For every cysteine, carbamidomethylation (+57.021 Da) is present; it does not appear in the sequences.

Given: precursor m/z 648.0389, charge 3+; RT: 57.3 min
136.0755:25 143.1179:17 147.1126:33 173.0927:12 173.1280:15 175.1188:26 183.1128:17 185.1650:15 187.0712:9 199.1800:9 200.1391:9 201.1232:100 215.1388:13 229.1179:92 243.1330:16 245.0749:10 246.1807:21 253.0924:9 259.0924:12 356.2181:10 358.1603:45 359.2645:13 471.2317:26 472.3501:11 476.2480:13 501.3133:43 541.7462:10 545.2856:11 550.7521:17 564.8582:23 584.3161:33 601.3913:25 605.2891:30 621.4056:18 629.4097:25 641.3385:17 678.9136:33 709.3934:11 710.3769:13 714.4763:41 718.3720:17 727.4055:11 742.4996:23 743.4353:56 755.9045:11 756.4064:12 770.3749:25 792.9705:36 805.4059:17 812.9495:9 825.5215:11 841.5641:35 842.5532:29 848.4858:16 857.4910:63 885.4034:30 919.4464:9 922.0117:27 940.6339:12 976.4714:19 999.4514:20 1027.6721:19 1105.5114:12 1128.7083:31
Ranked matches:
1. VEEVEDITSVVLKPTKR (highly likely, 90%)
Modifications: none; Precursor error: +8.5 ppm; Residues the ladder does not order: T8-S9, P14-K16
Matched peaks: a2 201.1232 | b2 229.1179 | y15++ 857.4910 | y13++ 743.4353 | b3 358.1603 | y4 501.3133 | y14++ 792.9705 | y7 841.5641 | y12++ 678.9136 | y10 1128.7083 | y16++ 922.0117 | y1 175.1188 | y5 629.4097 | y10++ 564.8582 | y6 742.4996 | y11++ 621.4056 | y15-H2O++ 848.4858 | internal IT 215.1388 | y8 940.6339 | internal EE 259.0924 | internal ED 245.0749
Probable second peptide in the scan: ARNELGEDNTQIELIVK/3 at m/z 648.01, with y1 147.1126 | y2 246.1807 | y3 359.2645 | b4 471.2317 | y4 472.3501 | b5 584.3161 | y5 601.3913 | b6 641.3385 | y6 714.4763 | b7 770.3749 | b8 885.4034 | b9 999.4514

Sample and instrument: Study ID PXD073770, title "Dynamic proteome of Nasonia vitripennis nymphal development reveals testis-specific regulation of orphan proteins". Derived from Nasonia vitripennis. Digestion: trypsin. Run on Q Exactive HF.